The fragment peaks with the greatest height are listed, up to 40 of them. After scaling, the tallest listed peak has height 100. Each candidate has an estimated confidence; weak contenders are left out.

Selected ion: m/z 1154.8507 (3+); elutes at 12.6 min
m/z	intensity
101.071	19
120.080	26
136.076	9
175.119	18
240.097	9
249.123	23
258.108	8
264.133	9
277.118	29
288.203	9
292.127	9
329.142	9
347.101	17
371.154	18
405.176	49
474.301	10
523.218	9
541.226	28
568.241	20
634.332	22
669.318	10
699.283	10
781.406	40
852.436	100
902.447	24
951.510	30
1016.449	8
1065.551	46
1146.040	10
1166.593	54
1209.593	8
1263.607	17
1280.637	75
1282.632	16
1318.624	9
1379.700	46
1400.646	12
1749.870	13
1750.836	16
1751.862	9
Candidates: {"FEQYMC(+57.02)ADKPGSSPDPSGEVNTNVAFC(+57.02)SVLR": "near certain, 99%"}
Molecular formula: C147H224N40O51S3
Mass error: -0.7 ppm
Intensity explained: 85%
Backbone bonds with an ion: 17 of 30
Fragment matches: y1 at 175.119, y2 at 288.203, y4 at 474.301, y5 at 634.332, y6 at 781.406, y7 at 852.436, y8 at 951.510, y9 at 1065.551, y10 at 1166.593, y11 at 1280.637, y12 at 1379.700, y16 at 1749.870, y23(2+) at 1209.593, b2 at 277.118, b3 at 405.176, b4 at 568.241, b5 at 699.283, y11-17 at 1263.607, a2 at 249.123, int EQ-18 at 240.097, int EQ at 258.108, int QY-28 at 264.133, int QY at 292.127, int C(+57.02)AD at 347.101, int PSGE at 371.154, int PGSSPD at 541.226, Imm-Q at 101.071, Imm-F at 120.080, Imm-Y at 136.076

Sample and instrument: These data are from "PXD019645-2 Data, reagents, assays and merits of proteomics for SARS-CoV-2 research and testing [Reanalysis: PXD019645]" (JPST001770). Digestion enzyme: trypsin. Analysis was carried out on Orbitrap Fusion Lumos.